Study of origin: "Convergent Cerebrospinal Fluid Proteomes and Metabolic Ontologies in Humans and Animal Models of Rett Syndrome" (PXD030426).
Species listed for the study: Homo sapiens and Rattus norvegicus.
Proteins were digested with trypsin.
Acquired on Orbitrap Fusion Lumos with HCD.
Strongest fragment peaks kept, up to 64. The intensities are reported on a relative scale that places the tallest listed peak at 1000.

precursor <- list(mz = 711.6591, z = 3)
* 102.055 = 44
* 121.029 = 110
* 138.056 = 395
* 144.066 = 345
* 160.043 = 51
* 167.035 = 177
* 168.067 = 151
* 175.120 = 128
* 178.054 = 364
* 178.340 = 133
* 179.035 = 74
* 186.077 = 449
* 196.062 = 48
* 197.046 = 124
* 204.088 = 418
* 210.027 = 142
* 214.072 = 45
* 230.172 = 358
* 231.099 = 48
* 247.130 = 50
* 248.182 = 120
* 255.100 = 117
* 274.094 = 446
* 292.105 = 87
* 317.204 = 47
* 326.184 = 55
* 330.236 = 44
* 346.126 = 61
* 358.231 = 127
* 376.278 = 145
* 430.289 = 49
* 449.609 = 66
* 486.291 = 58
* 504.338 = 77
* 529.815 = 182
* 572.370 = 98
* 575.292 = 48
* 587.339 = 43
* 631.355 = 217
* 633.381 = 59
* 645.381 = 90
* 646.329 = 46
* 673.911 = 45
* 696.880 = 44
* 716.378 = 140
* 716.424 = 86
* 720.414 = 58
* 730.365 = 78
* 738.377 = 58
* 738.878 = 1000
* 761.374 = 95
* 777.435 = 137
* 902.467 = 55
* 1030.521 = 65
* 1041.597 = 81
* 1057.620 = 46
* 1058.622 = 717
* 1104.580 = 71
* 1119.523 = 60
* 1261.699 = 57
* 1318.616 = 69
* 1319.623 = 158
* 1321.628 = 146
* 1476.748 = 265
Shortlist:
1. [TMT6plex]-QQTEWQSGQR with O-linked sugar of composition HexNAc1Hex1NeuAc1 (+656.228 Da) (unlocalised) [90%]
Precursor neutral mass: 2131.955 Da
Fragment ions: [(102.055, "immonium E"), (138.056, "ox HexNAc fragment"), (144.066, "ox HexNAc fragment"), (168.067, "ox HexNAc-2H2O"), (175.120, "y1"), (186.077, "ox HexNAc-H2O"), (204.088, "ox HexNAc"), (230.172, "cleaved tag"), (231.099, "int. TE"), (274.094, "ox NeuAc-H2O"), (292.105, "ox NeuAc"), (330.236, "a1"), (358.231, "b1"), (486.291, "b2"), (575.292, "y5"), (587.339, "b3"), (716.378, "b4"), (738.878, "Y0 2+"), (761.374, "y6"), (902.467, "b5"), (1030.521, "b6"), (1119.523, "y9"), (1476.748, "Y0")]